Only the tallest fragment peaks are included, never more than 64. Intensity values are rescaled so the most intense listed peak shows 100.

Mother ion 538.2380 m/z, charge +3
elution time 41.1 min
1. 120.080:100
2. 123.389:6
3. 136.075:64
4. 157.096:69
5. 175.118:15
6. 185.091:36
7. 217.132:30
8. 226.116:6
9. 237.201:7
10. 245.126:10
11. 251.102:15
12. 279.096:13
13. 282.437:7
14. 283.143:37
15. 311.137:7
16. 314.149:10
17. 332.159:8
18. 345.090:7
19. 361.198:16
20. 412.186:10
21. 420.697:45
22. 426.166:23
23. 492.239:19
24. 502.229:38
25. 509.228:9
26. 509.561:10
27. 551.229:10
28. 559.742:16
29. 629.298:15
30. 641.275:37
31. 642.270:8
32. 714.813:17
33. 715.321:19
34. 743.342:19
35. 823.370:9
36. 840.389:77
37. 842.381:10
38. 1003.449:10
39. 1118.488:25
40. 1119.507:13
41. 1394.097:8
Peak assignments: 120.080 = immonium F; 136.075 = immonium Y; 157.096 = a2; 175.118 = y1; 185.091 = b2; 217.132 = internal PF-CO; 245.126 = internal PF; 251.102 = internal YD-CO; 279.096 = internal YD; 283.143 = internal FY-CO; 311.137 = internal FY; 314.149 = b3-H2O; 332.159 = b3; 361.198 = y2; 412.186 = y6-NH3 2+; 420.697 = y6 2+; 426.166 = internal FYD; 492.239 = y3; 502.229 = y7 2+; 509.228 = y11 3+; 509.561 = y11 3+ M+1; 551.229 = y8-NH3 2+; 559.742 = y8 2+; 629.298 = y4; 641.275 = y9 2+; 714.813 = y10 2+; 715.321 = y10 2+ M+1; 743.342 = y5; 823.370 = y6-NH3; 840.389 = y6; 1003.449 = y7; 1118.488 = y8
Ranking:
1. SPFYDYPNHMWR (near certain)
Mods: none
Calculated mass: 1611.6929 Da
Error: -0.4 ppm
Explained intensity: 92%
Bonds covered: 11 of 11
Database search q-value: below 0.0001
Source protein: DnaJ homolog subfamily C member 10 (dnj-27, Q9XWE1)
Position in protein: 644-655
Residues the ladder does not order: none

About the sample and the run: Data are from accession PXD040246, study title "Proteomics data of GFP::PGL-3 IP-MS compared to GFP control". organism=Caenorhabditis elegans. Embryo extracts incubated with GFP-Trap beads, washed, boiled in SDS buffer, SDS-PAGE and in-gel digestion; nanoLC (C18, 73-min gradient) on Orbitrap Exploris 480 with FAIMS Pro (CV -45/-65), DDA, label-free quantification. Sample details: material: embryos; treatment: heat stress (26 °C); extract: GFP-Trap immunoprecipitation. Enzyme: trypsin. Acquired on Orbitrap Exploris 480 with HCD.